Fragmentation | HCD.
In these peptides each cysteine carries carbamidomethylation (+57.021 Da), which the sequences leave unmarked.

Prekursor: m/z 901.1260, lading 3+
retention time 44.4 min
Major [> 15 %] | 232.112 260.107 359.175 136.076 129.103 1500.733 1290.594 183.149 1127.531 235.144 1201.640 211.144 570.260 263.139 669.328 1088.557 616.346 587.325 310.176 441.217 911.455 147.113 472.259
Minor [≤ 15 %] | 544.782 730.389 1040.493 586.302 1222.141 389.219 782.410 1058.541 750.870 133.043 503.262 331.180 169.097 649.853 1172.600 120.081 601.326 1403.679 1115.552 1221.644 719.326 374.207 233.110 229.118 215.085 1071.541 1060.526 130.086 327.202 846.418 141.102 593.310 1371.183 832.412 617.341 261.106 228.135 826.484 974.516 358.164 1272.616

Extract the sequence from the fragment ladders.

The precursor is at m/z 901.1260, its charge is 3+, and its neutral mass is 2700.356 Da.

y ladder (C-terminus first), start = water + proton (19.018):
y1 147.113: +128.095 = K
y2 310.176: +163.063 = Y
y3 441.217: +131.041 = M
y4 570.260: +129.043 = E
y5 669.328: +99.068 = V
y6 782.410: +113.082 = L/I
y7 911.455: +129.045 = E
y8 1040.493: +129.038 = E
y9 1127.531: +87.038 = S
y10 1290.594: +163.063 = Y
y11 1403.679: +113.085 = L/I
y12 1500.733: +97.054 = P
Subtract the last y ion from the whole peptide (MH+): 1200.63 = a gap that this step does not resolve

b fragments, read from the N-terminus, starting with one proton (1.007):
b2 260.107: +259.100 = maybe C(+57.02) + V, or M + Q; order not shown
b3 359.175: +99.068 = V
b4 472.259: +113.084 = L/I
b5 586.302: +114.043 = N
b7 846.418: +260.116 = maybe L/I + M(+15.99), or P + Y; order not shown
b8 974.516: +128.098 = K
b9 1088.557: +114.041 = N
b10 1201.640: +113.083 = L/I

The steps fix <gap 259.100>VLN<gap 260.116>KNLPLYSEELVEMYK, where a mass stands for residues that they leave open. Each L may be isoleucine.

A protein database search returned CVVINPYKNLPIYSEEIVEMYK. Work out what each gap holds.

259.100: C(cam)V, 259.099 by calculation
260.116: PY, 260.116 by calculation
Total: 2700.354 Da calculated, 2700.356 Da from the precursor.

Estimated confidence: confident, 99%
Annotated peaks:
- 147.113: y1+
- 310.176: y2+
- 441.217: y3+
- 570.260: y4+
- 669.328: y5+
- 782.410: y6+
- 911.455: y7+
- 1040.493: y8+
- 1127.531: y9+
- 1290.594: y10+
- 1403.679: y11+
- 1500.733: y12+
- 750.870: y12++
- 1058.541: y17++
- 1115.552: y18++
- 1221.644: y20++
- 260.107: b2+
- 359.175: b3+
- 472.259: b4+
- 586.302: b5+
- 846.418: b7+
- 974.516: b8+
- 1088.557: b9+
- 544.782: b9++
- 1201.640: b10+
- 601.326: b10++
- 649.853: b11++
- 129.103: y1-H2O+
- 130.086: y1-NH3+
- 133.043: a1+
- 232.112: a2+
- 331.180: a3+
- 183.149: LP-CO internal
- 211.144: LP internal
- 228.135: IN internal
- 229.118: VE internal
- 327.202: VIN internal
- 374.207: PIY internal
- 389.219: PYK internal
- 503.262: NPYK internal
- 616.346: PYKNL internal
- 719.326: PIYSEE internal
- 136.076: immonium Y
- 1222.141: y20++ 13C